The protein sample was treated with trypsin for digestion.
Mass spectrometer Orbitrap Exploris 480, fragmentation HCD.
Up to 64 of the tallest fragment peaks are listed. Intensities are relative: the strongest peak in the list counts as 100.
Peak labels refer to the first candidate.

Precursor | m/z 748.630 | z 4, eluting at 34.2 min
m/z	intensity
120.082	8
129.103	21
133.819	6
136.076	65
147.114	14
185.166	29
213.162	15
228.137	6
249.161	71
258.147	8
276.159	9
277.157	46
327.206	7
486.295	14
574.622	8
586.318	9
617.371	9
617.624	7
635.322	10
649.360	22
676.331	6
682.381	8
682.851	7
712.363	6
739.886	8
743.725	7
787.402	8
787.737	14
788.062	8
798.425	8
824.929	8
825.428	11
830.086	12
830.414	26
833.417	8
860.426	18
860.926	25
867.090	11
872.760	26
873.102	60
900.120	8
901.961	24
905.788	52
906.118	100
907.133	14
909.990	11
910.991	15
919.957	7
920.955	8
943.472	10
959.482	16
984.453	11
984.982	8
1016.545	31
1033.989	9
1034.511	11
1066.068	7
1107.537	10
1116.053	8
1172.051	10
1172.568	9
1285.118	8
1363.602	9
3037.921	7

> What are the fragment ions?
147.114: y_1 +K, 276.159: y_2 +E, 486.295: y_4 +PL, 649.360: y_5 +Y, 682.851: y_11++, 860.426: y_14++ +PEE, 959.482: y_16++ +PT, 830.086: y_21+++, 872.760: y_22+++ +Q, 905.788: y_23+++ +V, 943.472: y_24+++ +L, 277.157: b_2 +YL, 586.318: b_10++, 1172.051: b_20++, 906.118: b_23+++ +YPL, 129.103: y_1-H2O, 258.147: y_2-H2O, 1034.511: y_8-NH3, 249.161: a_2, 185.166: int(LV-CO), 213.162: int(LV), 228.137: int(VQ), 136.076: imm(Y), 830.414: y_21+++ isotope, 860.926: y_14++ isotope, 873.102: y_22+++ isotope

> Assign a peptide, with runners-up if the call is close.
YLVQELGRDPTPEEIAERMDYPLEK 99%

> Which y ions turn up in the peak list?
y1, y2, y4, y5, y11, y14, y16, y21, y22, y23 and y24.

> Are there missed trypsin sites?
After R8 and R18; 2 in total.

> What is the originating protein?
RNA polymerase sigma factor SigA (sigA, A0A4P6I173, Solidesulfovibrio carbinolicus), residues 444 to 468.

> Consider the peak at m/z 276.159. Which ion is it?
The peak at m/z 276.159 is the ion y_2, which here means the last 2 residues (EK), charge 1+.